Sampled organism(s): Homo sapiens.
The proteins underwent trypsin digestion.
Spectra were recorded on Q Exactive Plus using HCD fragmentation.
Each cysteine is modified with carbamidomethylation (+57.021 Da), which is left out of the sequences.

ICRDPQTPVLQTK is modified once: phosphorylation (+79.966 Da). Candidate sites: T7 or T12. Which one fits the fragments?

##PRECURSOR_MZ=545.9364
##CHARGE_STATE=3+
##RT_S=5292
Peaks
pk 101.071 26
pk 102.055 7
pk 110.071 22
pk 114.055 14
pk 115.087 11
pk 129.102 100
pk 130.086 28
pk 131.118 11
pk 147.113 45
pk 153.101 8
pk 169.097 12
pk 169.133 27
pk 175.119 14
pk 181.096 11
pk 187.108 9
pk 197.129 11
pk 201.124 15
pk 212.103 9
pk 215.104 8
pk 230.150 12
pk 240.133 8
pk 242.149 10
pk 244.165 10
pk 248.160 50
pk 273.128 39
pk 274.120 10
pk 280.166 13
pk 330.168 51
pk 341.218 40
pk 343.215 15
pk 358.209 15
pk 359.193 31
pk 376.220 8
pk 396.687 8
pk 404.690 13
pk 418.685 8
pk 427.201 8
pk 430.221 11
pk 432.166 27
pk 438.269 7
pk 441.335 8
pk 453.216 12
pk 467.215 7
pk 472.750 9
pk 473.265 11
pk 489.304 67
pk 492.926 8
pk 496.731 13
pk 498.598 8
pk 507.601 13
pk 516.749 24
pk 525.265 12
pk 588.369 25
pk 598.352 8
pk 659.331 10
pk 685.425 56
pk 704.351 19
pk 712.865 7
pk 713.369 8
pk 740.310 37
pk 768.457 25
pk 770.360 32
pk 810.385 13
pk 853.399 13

Result: site T7, ICRDPQT(ph)PVLQTK. Putting the modification on T7 matches y2 at 248.160, y4 at 489.304 and y6 at 685.425; putting it on T12 does not.

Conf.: 0.99
Assignments:
imm. Q 101.07
y1-H2O 129.10
y1-NH3 130.09
y1 147.11
PV-CO internal 169.13
PV internal 197.13
y2-H2O 230.15
LQ internal 242.15
y2 248.16
b4^2 273.13
b2 274.12
VLQ internal 341.22
y6^2 343.22
y3-H2O 358.21
y3-NH3 359.19
y3 376.22
b7-H3PO4^2 427.20
b3 430.22
CRD internal 432.17
PVLQ internal 438.27
y4 489.30
b9-H3PO4^2 525.27
y5 588.37
y6 685.43
y12-H3PO4^2 712.87
y12-H3PO4^2 iso1 713.37
y7-H3PO4 768.46
b6 770.36
b7-H3PO4 853.40